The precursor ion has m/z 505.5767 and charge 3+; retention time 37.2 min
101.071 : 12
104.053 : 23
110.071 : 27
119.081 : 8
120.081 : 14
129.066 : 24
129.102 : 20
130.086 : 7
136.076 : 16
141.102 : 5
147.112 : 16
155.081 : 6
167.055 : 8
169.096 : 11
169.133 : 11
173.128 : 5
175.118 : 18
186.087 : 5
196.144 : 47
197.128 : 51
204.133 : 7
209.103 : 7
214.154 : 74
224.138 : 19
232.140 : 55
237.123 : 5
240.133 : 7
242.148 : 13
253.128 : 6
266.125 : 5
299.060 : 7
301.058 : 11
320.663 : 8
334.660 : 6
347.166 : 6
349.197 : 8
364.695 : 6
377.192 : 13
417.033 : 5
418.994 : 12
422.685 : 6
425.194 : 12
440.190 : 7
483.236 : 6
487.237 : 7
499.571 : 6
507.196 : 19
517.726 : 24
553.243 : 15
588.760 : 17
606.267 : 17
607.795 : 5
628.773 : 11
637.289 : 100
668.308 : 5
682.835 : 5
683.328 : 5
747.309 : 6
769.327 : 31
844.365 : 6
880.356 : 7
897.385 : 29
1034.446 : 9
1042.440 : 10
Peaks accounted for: 175.118 = y1, 232.140 = y2, 347.166 = y3, 507.196 = y4, 606.267 = y5, 769.327 = y6, 897.385 = y7, 1034.446 = y8, 517.726 = y8++, 553.243 = y9++, 588.760 = y10++, 637.289 = y11++, 425.194 = y11+++, 242.148 = b2, 880.356 = y7-NH3, 440.190 = y7-H2O++, 628.773 = y11-NH3++, 224.138 = b2-H2O, 364.695 = b7-H2O++, 101.071 = a1, 214.154 = a2, 499.571 = precursor-H2O+++, 141.102 = internal PA-CO, 169.096 = internal PA, 209.103 = internal AH, 240.133 = internal PAA, 266.125 = internal HQ, 377.192 = internal PAAH, 668.308 = internal PAAHQY, 110.071 = immonium H, 136.076 = immonium Y
Top candidate: QIPAAHQYVC[Carbamidomethyl]DGR - 99%
Modified residues: carbamidomethylation on C10; Molecular formula: C64H99N21O20S; Theoretical neutral mass: 1513.7096 Da; Backbone bonds with an ion: 11 of 12; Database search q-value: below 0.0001

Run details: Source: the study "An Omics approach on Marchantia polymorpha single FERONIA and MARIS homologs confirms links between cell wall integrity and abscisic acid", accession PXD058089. organism=Marchantia polymorpha. Sample conditions: run type: fraction series; material: thallus with rhizoids; pooled conditions: Tak-1, Tak-2, Mpfer-1, Mpmri-1; extract: strong cation exchange fractionation; fraction: SCX fraction 8. The proteins had been digested by trypsin. Spectra from Q Exactive Plus, fragmentation method HCD.